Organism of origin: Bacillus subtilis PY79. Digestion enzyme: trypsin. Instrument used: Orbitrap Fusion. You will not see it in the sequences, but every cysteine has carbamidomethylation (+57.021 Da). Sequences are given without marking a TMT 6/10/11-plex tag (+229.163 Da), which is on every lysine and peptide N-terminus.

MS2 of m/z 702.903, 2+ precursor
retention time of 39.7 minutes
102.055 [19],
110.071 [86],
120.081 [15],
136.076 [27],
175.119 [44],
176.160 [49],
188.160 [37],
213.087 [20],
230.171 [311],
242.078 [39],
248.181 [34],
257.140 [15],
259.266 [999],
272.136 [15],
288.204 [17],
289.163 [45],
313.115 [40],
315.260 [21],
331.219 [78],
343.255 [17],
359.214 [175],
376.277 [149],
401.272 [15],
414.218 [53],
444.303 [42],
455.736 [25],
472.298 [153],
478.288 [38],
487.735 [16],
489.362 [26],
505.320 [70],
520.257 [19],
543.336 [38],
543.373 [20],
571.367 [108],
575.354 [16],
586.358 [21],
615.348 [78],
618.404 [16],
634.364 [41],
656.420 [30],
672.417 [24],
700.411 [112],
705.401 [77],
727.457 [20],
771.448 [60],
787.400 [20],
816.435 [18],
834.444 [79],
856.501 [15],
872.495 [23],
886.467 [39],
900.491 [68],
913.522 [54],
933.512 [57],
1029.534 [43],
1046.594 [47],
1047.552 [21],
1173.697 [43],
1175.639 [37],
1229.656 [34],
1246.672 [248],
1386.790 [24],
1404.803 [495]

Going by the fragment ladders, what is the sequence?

Since the precursor at m/z 702.903 has charge 2+, its neutral mass is 1403.791 Da.

Start at 19.018 (water plus a proton) and follow the y series from the C-terminus:
y1 376.277: +357.259 = K(+229.16)
y2 505.320: +129.043 = E
y3 634.364: +129.044 = E
y4 705.401: +71.037 = A
y5 834.444: +129.043 = E
y6 933.512: +99.068 = V
y7 1046.594: +113.082 = L/I
Between the last y ion and the whole peptide (MH+): 358.20 = E with the terminal +229.16

Start at 1.007 (a proton) and follow the b series from the N-terminus:
b1 359.214: +358.207 = E with the terminal +229.16
b2 472.298: +113.084 = L/I
b3 571.367: +99.069 = V
b4 700.411: +129.044 = E
b5 771.448: +71.037 = A
b6 900.491: +129.043 = E
b7 1029.534: +129.043 = E
Delta mass, final b ion to full peptide (MH+ minus water): 357.25 = K(+229.16)

The matching sequence is ELVEAEEK, which has a calculated mass of 1403.791 Da. Note that the steps do not separate L from I.

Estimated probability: 0.99
Fragment assignments: 376.277 -> y(1) | 505.320 -> y(2) | 634.364 -> y(3) | 705.401 -> y(4) | 834.444 -> y(5) | 933.512 -> y(6) | 1046.594 -> y(7) | 359.214 -> b(1) | 472.298 -> b(2) | 571.367 -> b(3) | 700.411 -> b(4) | 771.448 -> b(5) | 900.491 -> b(6) | 1029.534 -> b(7) | 816.435 -> y(5)-H2O | 331.219 -> a(1) | 444.303 -> a(2) | 543.373 -> a(3) | 672.417 -> a(4) | 872.495 -> a(6) | 1404.803 -> precursor | 102.055 -> Imm-E | 230.171 -> cleaved tag